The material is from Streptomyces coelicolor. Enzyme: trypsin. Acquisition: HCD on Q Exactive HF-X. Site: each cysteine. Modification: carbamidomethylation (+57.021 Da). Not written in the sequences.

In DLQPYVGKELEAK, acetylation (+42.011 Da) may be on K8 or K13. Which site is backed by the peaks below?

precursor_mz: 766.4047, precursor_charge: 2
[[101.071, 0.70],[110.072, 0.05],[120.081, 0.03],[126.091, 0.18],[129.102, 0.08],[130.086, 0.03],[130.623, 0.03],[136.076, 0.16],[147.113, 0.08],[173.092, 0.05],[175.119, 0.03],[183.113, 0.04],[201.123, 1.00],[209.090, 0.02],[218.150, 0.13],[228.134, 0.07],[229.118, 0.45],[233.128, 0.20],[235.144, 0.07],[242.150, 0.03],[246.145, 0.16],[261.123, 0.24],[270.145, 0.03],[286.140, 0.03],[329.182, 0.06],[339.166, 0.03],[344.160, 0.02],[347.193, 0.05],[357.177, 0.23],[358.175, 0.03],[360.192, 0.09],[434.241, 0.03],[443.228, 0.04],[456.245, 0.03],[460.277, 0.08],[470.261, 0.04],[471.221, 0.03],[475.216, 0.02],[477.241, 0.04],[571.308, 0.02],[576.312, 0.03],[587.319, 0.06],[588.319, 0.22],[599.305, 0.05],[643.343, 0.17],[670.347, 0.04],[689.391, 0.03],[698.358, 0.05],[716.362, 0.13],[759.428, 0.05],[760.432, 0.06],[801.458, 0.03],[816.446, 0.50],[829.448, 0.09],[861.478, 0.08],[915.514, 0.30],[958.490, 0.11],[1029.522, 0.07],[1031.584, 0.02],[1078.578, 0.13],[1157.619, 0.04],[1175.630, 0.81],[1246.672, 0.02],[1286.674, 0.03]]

Take y1+ at 147.113, y2+ at 218.150 and y4+ at 460.277: this evidence fits K8 and not K13. Localized to K8: DLQPYVGK[Acetyl]ELEAK.

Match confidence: very strong
Identified fragments: 201.123: a2+, 1175.630: y10+, 101.071: imm. Q, 816.446: y7+, 229.118: b2+, 915.514: y8+, 261.123: int(PY), 357.177: b3+, 588.319: y10++, 233.128: int(PY-CO), 126.091: imm. K(ac)-NH3, 643.343: y11-H2O++, 136.076: imm. Y, 716.362: b6+, 1078.578: y9+, 218.150: y2+, 360.192: int(PYV), 460.277: y4+, 129.102: y1-H2O+, 147.113: y1+, 228.134: int(GK[Acetyl]), 587.319: int(PYVGK[Acetyl]), 329.182: a3+, 347.193: y3+, 759.428: y6+, 1157.619: y10-H2O+, 470.261: int(GK[Acetyl]EL), 130.086: y1-NH3+, 339.166: b3-H2O+, 242.150: int(LQ), 456.245: int(VGK[Acetyl]E), 1286.674: y11-NH3+, 571.308: y5-H2O+